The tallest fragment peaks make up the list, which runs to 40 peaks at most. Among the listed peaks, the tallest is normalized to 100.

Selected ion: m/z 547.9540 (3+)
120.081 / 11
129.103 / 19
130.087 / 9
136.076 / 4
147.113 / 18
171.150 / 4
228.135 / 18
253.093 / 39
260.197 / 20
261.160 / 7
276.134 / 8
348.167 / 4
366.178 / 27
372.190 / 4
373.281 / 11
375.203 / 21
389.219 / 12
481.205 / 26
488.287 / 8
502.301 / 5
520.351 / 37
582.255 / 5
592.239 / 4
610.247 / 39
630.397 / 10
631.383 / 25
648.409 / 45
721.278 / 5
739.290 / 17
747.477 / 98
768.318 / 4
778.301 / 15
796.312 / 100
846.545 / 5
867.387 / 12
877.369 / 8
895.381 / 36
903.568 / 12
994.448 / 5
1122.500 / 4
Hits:
#1 DHLDEEGVVQFLLK: 0.98
Modified residues: none
Calculated mass: 1640.8410 Da
Error: -0.5 ppm
Share of listed intensity explained: 97%
Precursor neutral mass: 1640.840 Da
Fragment matches:
m/z 147.113: y1
m/z 260.197: y2
m/z 373.281: y3
m/z 520.351: y4
m/z 648.409: y5
m/z 747.477: y6
m/z 846.545: y7
m/z 903.568: y8
m/z 253.093: b2
m/z 366.178: b3
m/z 481.205: b4
m/z 610.247: b5
m/z 739.290: b6
m/z 796.312: b7
m/z 895.381: b8
m/z 994.448: b9
m/z 1122.500: b10
m/z 129.103: y1-H2O
m/z 130.087: y1-NH3
m/z 631.383: y5-NH3
m/z 348.167: b3-H2O
m/z 592.239: b5-H2O
m/z 721.278: b6-H2O
m/z 778.301: b7-H2O
m/z 877.369: b8-H2O
m/z 582.255: a5
m/z 768.318: a7
m/z 867.387: a8
m/z 228.135: VQ internal
m/z 261.160: FL internal
m/z 276.134: QF internal
m/z 375.203: VQF internal
m/z 389.219: QFL internal
m/z 488.287: VQFL internal
m/z 502.301: QFLL internal
m/z 120.081: immonium F

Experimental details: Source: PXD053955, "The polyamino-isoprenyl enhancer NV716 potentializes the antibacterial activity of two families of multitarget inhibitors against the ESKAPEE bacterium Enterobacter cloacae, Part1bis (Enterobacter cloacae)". The analysed material came from Enterobacter cloacae. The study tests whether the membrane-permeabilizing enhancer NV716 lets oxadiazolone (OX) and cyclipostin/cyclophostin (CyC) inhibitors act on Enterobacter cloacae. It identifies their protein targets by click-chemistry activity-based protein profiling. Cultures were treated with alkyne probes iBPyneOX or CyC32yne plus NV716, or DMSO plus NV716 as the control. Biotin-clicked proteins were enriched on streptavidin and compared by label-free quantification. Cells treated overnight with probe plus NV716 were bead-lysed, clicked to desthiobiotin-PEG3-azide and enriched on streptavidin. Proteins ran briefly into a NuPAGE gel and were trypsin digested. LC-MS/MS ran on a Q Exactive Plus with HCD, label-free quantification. Sample conditions: strain: ATCC 23355; material: cell lysate; extract: streptavidin enrichment of click-labelled proteins. Digest: trypsin. Which instrument? Q Exactive Plus. Where isotope peaks gave a fragment's charge, it was converted to its singly charged m/z.